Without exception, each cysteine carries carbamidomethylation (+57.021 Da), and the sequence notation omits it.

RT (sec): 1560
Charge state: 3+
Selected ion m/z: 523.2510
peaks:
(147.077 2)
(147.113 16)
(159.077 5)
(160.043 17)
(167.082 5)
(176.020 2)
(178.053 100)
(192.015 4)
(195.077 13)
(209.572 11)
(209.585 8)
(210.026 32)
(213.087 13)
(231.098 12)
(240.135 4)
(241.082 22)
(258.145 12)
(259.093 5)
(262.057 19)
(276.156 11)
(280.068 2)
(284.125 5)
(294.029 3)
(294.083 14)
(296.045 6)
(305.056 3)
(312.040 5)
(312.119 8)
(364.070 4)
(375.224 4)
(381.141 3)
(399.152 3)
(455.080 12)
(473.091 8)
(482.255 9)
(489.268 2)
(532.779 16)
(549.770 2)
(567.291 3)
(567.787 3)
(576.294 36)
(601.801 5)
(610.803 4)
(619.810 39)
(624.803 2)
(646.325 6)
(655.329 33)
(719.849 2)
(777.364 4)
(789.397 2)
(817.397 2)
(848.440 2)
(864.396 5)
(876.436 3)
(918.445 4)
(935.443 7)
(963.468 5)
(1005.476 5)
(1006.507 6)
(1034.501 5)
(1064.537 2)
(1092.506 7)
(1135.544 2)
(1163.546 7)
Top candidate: EEASSTGRNFNVEK
ID confidence: very high
Calculated monoisotopic mass: 1566.7274 Da; Error: +2.4 ppm; Bond coverage: 10 of 13; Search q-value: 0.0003; Cleavage: one end was not made by the enzyme; Order not shown by the fragments: G7-F10
Identified fragments: 147.113 is y1, 231.098 is a2, 241.082 is b2-18, 258.145 is y2-18, 259.093 is b2, 276.156 is y2, 312.119 is b3-18, 375.224 is y3, 399.152 is b4-18, 482.255 is y8^2, 489.268 is y4, 532.779 is y9^2, 567.291 is y10-18^2, 567.787 is y10-18^2 13C, 576.294 is y10^2, 610.803 is y11-18^2, 619.810 is y11^2, 646.325 is y12-18^2, 655.329 is y12^2, 719.849 is y13^2

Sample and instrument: The analysed material came from Mus musculus. The sample: material: cerebrospinal fluid. Enzyme: trypsin. Precursors were fragmented using HCD; instrument: Q Exactive HF.